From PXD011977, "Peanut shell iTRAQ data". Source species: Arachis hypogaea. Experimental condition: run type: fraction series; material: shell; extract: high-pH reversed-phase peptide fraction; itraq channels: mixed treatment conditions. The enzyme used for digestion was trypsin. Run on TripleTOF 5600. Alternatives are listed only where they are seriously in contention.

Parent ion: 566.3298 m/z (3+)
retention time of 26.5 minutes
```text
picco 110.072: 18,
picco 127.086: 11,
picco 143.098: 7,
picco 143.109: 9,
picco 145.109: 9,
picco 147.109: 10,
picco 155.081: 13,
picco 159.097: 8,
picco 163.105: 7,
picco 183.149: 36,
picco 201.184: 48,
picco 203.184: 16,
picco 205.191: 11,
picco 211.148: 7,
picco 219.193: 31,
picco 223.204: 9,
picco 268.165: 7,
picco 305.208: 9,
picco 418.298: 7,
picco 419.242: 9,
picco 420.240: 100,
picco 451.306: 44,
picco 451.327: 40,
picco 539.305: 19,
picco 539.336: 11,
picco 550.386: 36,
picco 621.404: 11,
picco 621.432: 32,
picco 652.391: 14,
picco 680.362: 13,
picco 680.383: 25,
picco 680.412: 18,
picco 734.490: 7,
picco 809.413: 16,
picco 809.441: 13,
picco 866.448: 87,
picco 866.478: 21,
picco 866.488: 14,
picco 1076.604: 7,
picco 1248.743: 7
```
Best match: (itraq8)-DFIEGPIAVK(itraq8) (confidence 99%)
Mods: an iTRAQ 8-plex tag on the N-terminus and an iTRAQ 8-plex tag on K10 | Calculated monoisotopic mass: 1696.0021 Da | Intensity explained: 57% | Precursor neutral mass: 1695.968 Da | Residues whose order the peaks leave open: F2-I3
Peak labels: [(127.09, "int GP-CO"), (155.08, "int GP"), (183.15, "int PI-CO"), (211.15, "int PI"), (268.17, "int GPI"), (305.21, "whole tag"), (420.24, "b(1)"), (451.33, "y(1)"), (539.31, "a(2)"), (550.39, "y(2)"), (621.43, "y(3)"), (652.39, "a(3)"), (680.38, "b(3)"), (734.49, "y(4)"), (809.44, "b(4)"), (866.45, "b(5)"), (1076.60, "b(7)")]